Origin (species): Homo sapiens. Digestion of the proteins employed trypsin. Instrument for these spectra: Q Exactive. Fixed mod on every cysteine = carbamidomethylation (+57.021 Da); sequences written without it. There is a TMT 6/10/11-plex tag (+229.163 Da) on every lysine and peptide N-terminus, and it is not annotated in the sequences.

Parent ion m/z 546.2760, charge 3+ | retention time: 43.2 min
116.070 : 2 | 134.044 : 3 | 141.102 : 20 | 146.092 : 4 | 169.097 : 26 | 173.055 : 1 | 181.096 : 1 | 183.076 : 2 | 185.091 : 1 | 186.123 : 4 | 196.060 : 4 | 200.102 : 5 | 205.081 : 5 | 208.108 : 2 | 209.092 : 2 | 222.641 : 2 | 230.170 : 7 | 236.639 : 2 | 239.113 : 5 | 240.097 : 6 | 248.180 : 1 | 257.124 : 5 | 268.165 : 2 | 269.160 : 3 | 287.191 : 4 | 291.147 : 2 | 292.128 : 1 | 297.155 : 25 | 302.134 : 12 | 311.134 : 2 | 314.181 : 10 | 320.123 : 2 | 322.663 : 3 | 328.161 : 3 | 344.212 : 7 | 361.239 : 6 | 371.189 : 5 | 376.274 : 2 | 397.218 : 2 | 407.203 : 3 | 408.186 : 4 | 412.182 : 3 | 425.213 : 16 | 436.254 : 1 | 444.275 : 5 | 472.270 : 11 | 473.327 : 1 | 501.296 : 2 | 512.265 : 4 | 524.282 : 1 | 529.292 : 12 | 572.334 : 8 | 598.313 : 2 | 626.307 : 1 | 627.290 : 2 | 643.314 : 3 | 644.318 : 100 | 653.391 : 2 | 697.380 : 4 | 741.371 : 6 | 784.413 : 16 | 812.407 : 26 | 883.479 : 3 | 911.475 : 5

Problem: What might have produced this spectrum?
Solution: GGQGDPAVPAQQPAD
ID confidence: very high

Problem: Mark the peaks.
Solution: 134.044: y1+, 141.102: PA-CO internal, 169.097: PA internal, 173.055: GD internal, 200.102: AQ internal, 205.081: y2+, 230.170: tag ion, 257.124: QQ internal, 268.165: PAV internal, 287.191: b1+, 297.155: PAQ internal, 302.134: y3+, 328.161: AQQ internal, 344.212: b2+, 412.182: y4-H2O+, 425.213: PAQQ internal, 436.254: PAVPA internal, 444.275: a3+, 472.270: b3+, 501.296: a4+, 512.265: b4-NH3+, 529.292: b4+, 626.307: b5-H2O+, 627.290: b5-NH3+, 644.318: b5+, 741.371: b6+, 784.413: a7+, 812.407: b7+, 883.479: a8+, 911.475: b8+

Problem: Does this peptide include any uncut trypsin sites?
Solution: None.

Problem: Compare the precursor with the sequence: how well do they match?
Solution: The expected m/z is 546.2758, making the error +0.4 ppm.

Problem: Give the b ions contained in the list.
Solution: b1, b2, b3, b4, b5, b6, b7 and b8.

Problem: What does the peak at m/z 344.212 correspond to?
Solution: The annotation at m/z 344.212 is b2+, which stands for the first 2 residues (GG), charge 1+.